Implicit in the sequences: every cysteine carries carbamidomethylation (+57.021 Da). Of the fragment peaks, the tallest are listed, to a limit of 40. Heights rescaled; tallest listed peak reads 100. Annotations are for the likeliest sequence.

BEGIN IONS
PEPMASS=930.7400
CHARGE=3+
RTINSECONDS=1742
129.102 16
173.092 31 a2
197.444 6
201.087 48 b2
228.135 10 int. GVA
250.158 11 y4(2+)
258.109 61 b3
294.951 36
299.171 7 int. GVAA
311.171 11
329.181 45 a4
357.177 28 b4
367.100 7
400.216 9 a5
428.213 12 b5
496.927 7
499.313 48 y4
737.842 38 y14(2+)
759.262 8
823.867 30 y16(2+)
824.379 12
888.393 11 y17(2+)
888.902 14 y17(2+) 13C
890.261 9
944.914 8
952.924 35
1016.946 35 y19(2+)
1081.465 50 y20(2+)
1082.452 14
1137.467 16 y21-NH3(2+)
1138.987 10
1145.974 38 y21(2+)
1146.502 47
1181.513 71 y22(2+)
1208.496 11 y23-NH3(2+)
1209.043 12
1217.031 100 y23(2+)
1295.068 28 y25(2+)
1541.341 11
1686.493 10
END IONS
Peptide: AEGVAAEEEQEGDSGEQETGATDARPR picked at isotope +1 (90%)
Mods: none | Calculated monoisotopic mass: 2788.2020 Da | Residues the ladder does not order: A1-E2, E9-Q10, G12-D13, S14-D23, A24-R27

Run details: Source organism: Homo sapiens. The experiment used HCD for fragmentation.